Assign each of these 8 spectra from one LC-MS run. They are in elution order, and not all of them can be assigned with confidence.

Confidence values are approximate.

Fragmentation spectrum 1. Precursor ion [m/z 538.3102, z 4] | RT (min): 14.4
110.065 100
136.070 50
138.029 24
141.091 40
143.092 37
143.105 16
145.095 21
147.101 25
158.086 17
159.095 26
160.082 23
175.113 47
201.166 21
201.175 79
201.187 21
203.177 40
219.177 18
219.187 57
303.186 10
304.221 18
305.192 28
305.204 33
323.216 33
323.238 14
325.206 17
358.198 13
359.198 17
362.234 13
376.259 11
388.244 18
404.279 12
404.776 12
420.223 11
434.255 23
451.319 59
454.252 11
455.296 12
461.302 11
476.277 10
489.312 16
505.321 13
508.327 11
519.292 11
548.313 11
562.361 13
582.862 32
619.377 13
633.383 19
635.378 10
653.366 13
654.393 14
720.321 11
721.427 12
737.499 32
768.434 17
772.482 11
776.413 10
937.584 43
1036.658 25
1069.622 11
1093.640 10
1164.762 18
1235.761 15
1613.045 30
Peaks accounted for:
- 451.319: y1
- 653.366: y3
- 737.499: b1
- 404.776: b2^2+
- 937.584: b3
- 1036.658: b4
- 582.862: b5^2+
- 1235.761: b6
- 635.378: y3-H2O
Proposed sequence: [+304.2054]-K[+304.2054]AEVQAFDDSK[+304.2054]
Est. probability: 99%

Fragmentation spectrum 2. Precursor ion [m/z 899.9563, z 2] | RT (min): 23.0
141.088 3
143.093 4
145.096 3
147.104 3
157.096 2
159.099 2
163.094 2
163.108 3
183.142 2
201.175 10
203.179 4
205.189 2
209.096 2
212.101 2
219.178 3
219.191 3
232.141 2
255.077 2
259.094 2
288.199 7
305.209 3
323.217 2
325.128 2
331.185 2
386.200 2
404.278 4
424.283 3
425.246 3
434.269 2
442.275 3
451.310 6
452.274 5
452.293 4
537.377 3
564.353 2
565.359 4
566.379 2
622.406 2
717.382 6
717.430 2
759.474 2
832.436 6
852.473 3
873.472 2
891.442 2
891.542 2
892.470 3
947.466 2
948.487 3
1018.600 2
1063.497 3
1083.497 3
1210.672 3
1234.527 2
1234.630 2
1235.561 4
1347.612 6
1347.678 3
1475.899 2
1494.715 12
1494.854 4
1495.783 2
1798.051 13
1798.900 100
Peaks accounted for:
- 232.141: y2
- 442.275: y4
- 717.382: y7
- 1234.527: y12
- 1347.612: y13
- 452.274: b1
- 565.359: b2
- 425.246: y4-NH3
- 424.283: a1
- 537.377: a2
- 891.442: parent-NH3^2+
- 305.209: whole tag
Proposed sequence: [+304.2054]-FLGDDDDTSSPIGR
Est. probability: 90%

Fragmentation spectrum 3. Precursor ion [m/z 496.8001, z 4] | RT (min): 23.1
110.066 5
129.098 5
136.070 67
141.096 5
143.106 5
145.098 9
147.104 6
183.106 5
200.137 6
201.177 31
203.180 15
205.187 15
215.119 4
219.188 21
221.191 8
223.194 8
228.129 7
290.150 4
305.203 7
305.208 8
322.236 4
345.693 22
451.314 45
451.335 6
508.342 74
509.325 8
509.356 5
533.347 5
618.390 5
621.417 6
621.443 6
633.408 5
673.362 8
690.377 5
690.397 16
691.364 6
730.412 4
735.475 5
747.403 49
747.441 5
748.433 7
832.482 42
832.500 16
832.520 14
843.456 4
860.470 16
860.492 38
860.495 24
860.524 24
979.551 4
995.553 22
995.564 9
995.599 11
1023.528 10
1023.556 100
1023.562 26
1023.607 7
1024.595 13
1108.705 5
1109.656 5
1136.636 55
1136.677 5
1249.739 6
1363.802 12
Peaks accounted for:
- 451.314: y1
- 508.342: y2
- 621.417: y3
- 735.475: y4
- 690.377: b3
- 345.693: b3^2+
- 747.403: b4
- 860.492: b5
- 1023.556: b6
- 1136.636: b7
- 1249.739: b8
- 673.362: b3-NH3
- 843.456: b5-NH3
- 730.412: b10-NH3^2+
- 995.553: a6
Proposed sequence: [+304.2054]-RNDGIYIINLGK[+304.2054]
Est. probability: 99%

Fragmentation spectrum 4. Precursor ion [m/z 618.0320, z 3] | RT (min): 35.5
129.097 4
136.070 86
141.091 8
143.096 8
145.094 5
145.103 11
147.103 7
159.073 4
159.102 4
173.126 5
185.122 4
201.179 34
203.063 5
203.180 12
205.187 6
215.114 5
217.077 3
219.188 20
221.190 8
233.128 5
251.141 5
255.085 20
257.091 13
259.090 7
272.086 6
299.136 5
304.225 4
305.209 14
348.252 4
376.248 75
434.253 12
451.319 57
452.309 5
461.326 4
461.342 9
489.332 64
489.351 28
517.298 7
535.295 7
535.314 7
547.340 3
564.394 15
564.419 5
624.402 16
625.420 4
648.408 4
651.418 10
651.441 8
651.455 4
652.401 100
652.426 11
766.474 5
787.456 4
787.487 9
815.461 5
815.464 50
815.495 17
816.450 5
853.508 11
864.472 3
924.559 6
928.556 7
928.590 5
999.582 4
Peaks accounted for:
- 451.319: y1
- 564.394: y2
- 651.441: y3
- 766.474: y4
- 853.508: y5
- 376.248: b1
- 489.332: b2
- 652.401: b3
- 815.461: b4
- 928.556: b5
- 999.582: b6
- 348.252: a1
- 461.342: a2
- 624.402: a3
Proposed sequence: [+304.2054]-AIYYLASDSLK[+304.2054]
Est. probability: 99%

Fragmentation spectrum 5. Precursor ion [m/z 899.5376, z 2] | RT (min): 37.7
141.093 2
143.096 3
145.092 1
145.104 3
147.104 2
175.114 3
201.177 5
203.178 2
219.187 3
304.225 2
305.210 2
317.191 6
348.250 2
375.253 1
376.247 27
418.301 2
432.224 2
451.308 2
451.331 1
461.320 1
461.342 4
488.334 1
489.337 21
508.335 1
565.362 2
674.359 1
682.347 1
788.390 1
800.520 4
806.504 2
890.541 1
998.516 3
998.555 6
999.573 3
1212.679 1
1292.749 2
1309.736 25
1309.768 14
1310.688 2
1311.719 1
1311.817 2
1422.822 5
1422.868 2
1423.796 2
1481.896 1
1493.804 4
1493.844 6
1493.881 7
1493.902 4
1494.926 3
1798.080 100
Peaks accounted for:
- 317.191: y3
- 432.224: y4
- 674.359: y6
- 788.390: y7
- 998.516: y9
- 1212.679: y11
- 1309.736: y12
- 1422.822: y13
- 376.247: b1
- 489.337: b2
- 800.520: b5
- 348.250: a1
- 461.342: a2
- 890.541: parent-H2O^2+
- 682.347: internal PINLED
Proposed sequence: [+304.2054]-ALPTLPINLEDAAR
Est. probability: 99%

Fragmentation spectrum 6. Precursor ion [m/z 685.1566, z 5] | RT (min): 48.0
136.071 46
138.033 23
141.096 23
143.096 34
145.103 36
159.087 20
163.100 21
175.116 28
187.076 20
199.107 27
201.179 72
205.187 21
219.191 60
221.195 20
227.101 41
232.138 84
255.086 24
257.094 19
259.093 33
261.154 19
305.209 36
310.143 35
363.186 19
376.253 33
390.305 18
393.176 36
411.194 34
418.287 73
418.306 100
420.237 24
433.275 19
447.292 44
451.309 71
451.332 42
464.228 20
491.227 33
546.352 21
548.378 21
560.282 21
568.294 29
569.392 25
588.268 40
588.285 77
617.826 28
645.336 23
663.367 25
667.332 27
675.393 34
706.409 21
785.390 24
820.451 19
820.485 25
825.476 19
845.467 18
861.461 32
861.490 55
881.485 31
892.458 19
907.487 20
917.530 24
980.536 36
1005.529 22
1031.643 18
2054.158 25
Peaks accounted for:
- 175.116: y1
- 232.138: y2
- 706.409: b4
- 820.451: b5
- 907.487: b6
- 390.305: a1
Proposed sequence: [+304.2054]-ISSNNSNNVGDGLAFFIAAPETTIPPGSNGR
Est. probability: 60%
Other possibilities: something else (confidence 40%)

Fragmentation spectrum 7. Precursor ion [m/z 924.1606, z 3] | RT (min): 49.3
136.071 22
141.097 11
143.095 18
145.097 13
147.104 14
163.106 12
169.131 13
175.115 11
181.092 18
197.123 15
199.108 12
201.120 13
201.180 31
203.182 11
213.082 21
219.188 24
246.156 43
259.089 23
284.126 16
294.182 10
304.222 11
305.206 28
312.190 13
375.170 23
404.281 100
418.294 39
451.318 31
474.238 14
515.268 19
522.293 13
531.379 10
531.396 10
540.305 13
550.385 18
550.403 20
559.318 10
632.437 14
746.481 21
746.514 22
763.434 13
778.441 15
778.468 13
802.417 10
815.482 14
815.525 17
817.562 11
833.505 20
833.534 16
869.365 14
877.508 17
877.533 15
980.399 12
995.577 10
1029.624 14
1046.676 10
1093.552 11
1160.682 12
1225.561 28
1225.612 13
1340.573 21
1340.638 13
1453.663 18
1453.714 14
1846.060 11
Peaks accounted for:
- 175.115: y1
- 246.156: y2
- 181.092: y3^2+
- 869.365: y8
- 404.281: b1
- 778.441: b5
- 877.508: b6
- 980.399: y9-H2O
- 284.126: internal PDA
Proposed sequence: [+304.2054]-VPGYGVITNIINGGLEC[+57.0215]GHGPDAR
Est. probability: 90%

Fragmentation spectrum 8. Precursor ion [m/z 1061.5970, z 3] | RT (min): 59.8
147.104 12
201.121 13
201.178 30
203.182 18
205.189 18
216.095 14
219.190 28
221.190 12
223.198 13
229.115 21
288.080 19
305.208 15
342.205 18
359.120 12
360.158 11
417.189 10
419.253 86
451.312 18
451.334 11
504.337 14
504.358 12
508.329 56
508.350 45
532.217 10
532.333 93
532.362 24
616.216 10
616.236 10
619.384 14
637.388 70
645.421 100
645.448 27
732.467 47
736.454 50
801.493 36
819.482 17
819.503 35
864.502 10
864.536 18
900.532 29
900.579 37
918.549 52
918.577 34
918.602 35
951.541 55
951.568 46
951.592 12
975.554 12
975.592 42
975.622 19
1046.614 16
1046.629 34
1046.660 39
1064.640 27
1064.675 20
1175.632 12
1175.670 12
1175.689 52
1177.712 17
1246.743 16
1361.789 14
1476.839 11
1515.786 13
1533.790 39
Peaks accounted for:
- 451.312: y1
- 637.388: y3
- 736.454: y4
- 864.502: y5
- 951.541: y6
- 1064.640: y7
- 1177.712: y8
- 419.253: b1
- 532.333: b2
- 645.421: b3
- 732.467: b4
- 819.482: b5
- 918.549: b6
- 975.592: b7
- 1046.614: b8
- 1175.670: b9
- 1533.790: b13
- 619.384: y3-H2O
- 801.493: b5-H2O
- 900.532: b6-H2O
- 1515.786: b13-H2O
- 504.337: a2
- 201.121: internal LS
- 342.205: internal IDL
- 359.120: internal ADDG
- 360.158: internal MID
Proposed sequence: [+304.2054]-NILSSVGAEADDGMIDLLLSQVEGK[+304.2054]
Est. probability: 99%

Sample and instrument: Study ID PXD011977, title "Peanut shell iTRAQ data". Sample from Arachis hypogaea. Sample conditions: run type: fraction series; material: shell; extract: high-pH reversed-phase peptide fraction; itraq channels: mixed treatment conditions. Enzyme: trypsin. Note that the instrument was TripleTOF 5600.